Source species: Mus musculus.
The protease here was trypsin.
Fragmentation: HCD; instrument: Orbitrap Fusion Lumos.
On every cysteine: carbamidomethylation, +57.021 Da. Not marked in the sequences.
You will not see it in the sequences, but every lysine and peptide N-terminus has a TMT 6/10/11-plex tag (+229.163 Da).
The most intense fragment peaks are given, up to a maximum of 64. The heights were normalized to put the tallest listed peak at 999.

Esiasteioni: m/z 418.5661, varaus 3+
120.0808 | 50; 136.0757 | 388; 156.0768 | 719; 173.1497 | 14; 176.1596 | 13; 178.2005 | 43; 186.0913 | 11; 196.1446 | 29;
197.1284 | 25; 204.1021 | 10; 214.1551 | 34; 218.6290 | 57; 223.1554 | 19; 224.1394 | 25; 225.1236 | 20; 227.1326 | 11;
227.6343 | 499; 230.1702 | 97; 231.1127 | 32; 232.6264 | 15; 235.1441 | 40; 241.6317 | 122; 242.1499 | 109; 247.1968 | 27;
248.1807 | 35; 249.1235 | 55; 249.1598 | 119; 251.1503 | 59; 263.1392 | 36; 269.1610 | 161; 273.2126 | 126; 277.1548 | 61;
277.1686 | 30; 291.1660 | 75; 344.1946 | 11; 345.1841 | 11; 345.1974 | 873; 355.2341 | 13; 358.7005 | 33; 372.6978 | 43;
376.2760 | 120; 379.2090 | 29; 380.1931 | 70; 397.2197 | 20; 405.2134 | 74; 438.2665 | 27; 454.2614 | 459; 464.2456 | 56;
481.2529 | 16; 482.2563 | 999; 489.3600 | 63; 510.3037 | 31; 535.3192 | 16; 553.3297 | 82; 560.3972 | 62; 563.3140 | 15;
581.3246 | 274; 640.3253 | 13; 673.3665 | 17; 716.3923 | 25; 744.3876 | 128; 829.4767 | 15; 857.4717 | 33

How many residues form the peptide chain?
8 residues in total.

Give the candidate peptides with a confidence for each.
DHVYLQLH
Posterior probability: 99%

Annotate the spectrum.
y(1) +H = 156.0768; y(2) +L = 269.1610; y(3) +Q = 397.2197; y(4) +L = 510.3037; y(5) +Y = 673.3665; b(1) +D = 345.1974; b(2) +H = 482.2563; b(2)++ = 241.6317; b(3) +V = 581.3246; b(3)++ = 291.1660; b(4) +Y = 744.3876; b(4)++ = 372.6978; b(5) +L = 857.4717; y(2)-H2O = 251.1503; y(3)-H2O = 379.2090; y(3)-NH3 = 380.1931; b(2)-H2O = 464.2456; b(2)-H2O++ = 232.6264; b(3)-H2O = 563.3140; a(2) = 454.2614; a(3) = 553.3297; a(4) = 716.3923; a(5) = 829.4767; LQ-CO internal = 214.1551; VY-CO internal = 235.1441; LQ internal = 242.1499; YL-CO internal = 249.1598; VY internal = 263.1392; YL internal = 277.1548; LQL internal = 355.2341; YLQ internal = 405.2134; imm(Y) = 136.0757; tag ion = 230.1702

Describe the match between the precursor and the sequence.
By calculation the m/z is 418.5662, which means an error of -0.2 ppm.

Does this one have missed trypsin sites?
Zero.

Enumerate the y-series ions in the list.
y1, y2, y3, y4 and y5.